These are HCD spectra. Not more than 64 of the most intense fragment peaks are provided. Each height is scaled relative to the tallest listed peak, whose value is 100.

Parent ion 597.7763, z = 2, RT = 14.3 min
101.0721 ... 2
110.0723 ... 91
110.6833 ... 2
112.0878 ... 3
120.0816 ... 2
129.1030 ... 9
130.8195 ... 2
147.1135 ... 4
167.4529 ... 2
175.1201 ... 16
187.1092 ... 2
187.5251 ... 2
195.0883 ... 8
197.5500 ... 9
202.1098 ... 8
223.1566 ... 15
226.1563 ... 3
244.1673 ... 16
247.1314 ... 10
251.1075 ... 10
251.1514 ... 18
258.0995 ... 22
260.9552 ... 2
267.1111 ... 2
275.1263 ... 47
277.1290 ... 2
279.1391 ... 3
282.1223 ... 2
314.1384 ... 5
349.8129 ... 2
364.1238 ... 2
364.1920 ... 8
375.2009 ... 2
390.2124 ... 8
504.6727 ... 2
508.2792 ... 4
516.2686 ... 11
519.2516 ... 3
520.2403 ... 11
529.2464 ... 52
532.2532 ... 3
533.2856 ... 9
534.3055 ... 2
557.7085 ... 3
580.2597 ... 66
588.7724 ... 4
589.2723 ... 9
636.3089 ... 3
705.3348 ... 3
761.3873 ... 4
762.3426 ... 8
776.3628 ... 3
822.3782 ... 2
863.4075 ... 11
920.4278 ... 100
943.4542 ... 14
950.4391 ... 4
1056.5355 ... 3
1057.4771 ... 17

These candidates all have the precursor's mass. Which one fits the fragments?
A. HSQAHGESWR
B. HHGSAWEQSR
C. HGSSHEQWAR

Chosen: B (HHGSAWEQSR).

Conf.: 99%
Labelled peaks:
ion	m/z
y1+	175.1201
y3+	390.2124
y4+	519.2516
y5+	705.3348
y6+	776.3628
y7+	863.4075
y8+	920.4278
y9+	1057.4771
y9++	529.2464
b2+	275.1263
y9-H2O++	520.2403
b3-H2O+	314.1384
a2+	247.1314
parent-H2O++	588.7724
HG internal	195.0883
HGS internal	282.1223
imm Q	101.0721
imm H	110.0723
imm R-NH3	112.0878